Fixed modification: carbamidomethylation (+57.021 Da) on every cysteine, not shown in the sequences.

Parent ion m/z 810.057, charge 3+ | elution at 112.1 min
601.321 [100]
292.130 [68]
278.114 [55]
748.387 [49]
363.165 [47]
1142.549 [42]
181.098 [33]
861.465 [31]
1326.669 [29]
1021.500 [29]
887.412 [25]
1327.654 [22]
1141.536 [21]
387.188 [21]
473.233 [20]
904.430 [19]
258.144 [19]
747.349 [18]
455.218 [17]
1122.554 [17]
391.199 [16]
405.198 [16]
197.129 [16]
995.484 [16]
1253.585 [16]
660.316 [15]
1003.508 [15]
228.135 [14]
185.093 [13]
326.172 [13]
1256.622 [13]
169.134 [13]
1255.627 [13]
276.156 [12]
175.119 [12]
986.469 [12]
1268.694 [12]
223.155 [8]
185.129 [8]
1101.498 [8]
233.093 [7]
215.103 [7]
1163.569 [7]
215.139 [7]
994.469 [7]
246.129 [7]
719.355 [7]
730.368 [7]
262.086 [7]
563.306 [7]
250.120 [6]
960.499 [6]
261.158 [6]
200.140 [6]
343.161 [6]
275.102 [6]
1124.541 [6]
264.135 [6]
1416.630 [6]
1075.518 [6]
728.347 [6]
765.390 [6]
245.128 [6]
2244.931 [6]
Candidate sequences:
1) KGSCNLSR[Deamidated]VDSTTCLFPVEEK [fairly confident]
Modifications: citrullination on R8
Source protein: Glutamine--fructose-6-phosphate aminotransferase [isomerizing] 1 (GFPT1, Q06210)
Residues: 251-271
Species: Homo sapiens
Observed mass: 2427.149 Da
Peak labels: y2-H2O+ = 258.144 | y2+ = 276.156 | int(PVE) = 326.172 | y3-H2O+ = 387.188 | y3+ = 405.198 | int(PVEE) = 455.218 | y5+ = 601.321 | b6+ = 660.316 | a7+ = 719.355 | y6-H2O+ = 730.368 | b7+ = 747.349 | y6+ = 748.387 | y7+ = 861.465 | b8-NH3+ = 887.412 | b8+ = 904.430 | b9-NH3+ = 986.469 | b9+ = 1003.508 | y8+ = 1021.500 | b10-NH3+ = 1101.498 | y9+ = 1122.554 | b20++ = 1141.536

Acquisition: The sample is from Homo sapiens. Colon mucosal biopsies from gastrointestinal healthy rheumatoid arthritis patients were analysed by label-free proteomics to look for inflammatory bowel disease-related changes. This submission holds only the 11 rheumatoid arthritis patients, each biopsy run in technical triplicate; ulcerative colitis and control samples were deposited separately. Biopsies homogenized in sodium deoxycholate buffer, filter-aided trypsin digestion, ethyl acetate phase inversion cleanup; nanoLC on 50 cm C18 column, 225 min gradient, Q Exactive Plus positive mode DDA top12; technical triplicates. Recorded for this sample: material: colon mucosa biopsy; clinical group: rheumatoid arthritis, gastrointestinal healthy; method: label-free LC-MS/MS, Q Exactive Plus, positive DDA. Digest: trypsin. The data were collected using HCD fragmentation.